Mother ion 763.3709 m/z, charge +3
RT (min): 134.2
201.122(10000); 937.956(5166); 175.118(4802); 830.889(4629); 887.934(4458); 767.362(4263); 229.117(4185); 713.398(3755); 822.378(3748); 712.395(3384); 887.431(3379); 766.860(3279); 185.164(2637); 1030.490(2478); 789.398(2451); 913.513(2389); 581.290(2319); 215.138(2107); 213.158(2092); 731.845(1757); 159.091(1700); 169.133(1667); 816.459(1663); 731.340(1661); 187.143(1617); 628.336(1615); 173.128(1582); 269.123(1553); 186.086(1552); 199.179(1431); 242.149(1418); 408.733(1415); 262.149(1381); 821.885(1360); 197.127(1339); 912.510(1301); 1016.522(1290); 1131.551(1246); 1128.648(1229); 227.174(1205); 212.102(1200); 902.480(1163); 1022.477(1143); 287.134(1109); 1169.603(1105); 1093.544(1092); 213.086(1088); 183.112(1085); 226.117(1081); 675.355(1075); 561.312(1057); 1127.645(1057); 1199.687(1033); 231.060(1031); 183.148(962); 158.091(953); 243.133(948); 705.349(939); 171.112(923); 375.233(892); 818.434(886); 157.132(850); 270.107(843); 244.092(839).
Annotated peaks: 175.118: y(1), 816.459: y(5), 408.733: y(5)^2+, 581.290: y(8)^2+, 731.340: y(11)^2+, 766.860: y(12)^2+, 830.889: y(13)^2+, 887.431: y(14)^2+, 937.956: y(15)^2+, 1030.490: y(17)^2+, 229.117: b(2), 158.091: y(1)-NH3, 821.885: y(13)-H2O^2+, 822.378: y(13)-NH3^2+, 201.122: a(2), 171.112: internal-LG, 186.086: internal-GQ, 187.143: internal-TI-CO, 197.127: internal-TI-H2O, 215.138: internal-TI, 242.149: internal-IQ, 269.123: internal-GQT-H2O, 287.134: internal-GQT, 159.091: Imm-W, 731.845: y(11)^2+ isotope, 767.362: y(12)^2+ isotope, 887.934: y(14)^2+ isotope
Leading candidate: DLGQTIQAANDTEDLRWWR (near certain, 99%)
Modified residues: none
Molecular formula: C99H150N30O33
Precursor error: -3.2 ppm
Matched intensity: 59%
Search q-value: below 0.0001
Source protein: Protein kinase C and casein kinase substrate in neurons 3 (PACSIN3, A0A671VSE8)
Residues: 284-302
Measured neutral mass: 2287.091 Da
Residues the ladder does not order: D1-L2, G3-Q4, A9-D11, T12-D14, L15-W18

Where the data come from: Organism(s): Sparus aurata. The sample: material: skin mucus; treatment: hypoxia. Proteins were digested with trypsin. Measured on Q Exactive.